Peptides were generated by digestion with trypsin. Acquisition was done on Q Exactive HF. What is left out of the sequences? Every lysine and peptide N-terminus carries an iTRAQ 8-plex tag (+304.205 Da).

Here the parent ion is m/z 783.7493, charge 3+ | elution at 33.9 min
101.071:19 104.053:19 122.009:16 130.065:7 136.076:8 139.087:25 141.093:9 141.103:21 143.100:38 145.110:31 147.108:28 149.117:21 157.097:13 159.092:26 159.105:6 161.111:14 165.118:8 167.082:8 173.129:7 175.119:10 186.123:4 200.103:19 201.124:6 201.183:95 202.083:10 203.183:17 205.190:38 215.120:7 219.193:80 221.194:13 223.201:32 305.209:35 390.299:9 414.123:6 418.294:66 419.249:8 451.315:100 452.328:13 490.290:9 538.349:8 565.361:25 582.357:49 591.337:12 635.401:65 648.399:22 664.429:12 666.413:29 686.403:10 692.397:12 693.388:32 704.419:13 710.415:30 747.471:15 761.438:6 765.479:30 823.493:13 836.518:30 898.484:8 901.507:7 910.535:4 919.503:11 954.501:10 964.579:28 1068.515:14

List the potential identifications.
IFTVAQMDDNSIQMK (confidence 99%)

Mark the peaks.
m/z 451.315: y1
m/z 418.294: b1
m/z 582.357: y2
m/z 305.209: intact tag
m/z 693.388: y3-17
m/z 710.415: y3
m/z 765.479: b4
m/z 836.518: b5
m/z 666.413: b3
m/z 964.579: b6
m/z 565.361: b2
m/z 648.399: b3-18
m/z 101.071: imm Q
m/z 104.053: imm M
m/z 747.471: b4-18
m/z 823.493: y4
m/z 390.299: a1
m/z 910.535: y5

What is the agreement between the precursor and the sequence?
Using the theoretical m/z of 783.7516, one obtains an error of -2.9 ppm.

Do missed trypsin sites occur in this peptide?
No site was missed.

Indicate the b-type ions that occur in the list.
b1, b2, b3, b4, b5 and b6.

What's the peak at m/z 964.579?
The peak at m/z 964.579 comes from b6, that is, the first 6 residues (IFTVAQ), charge 1+.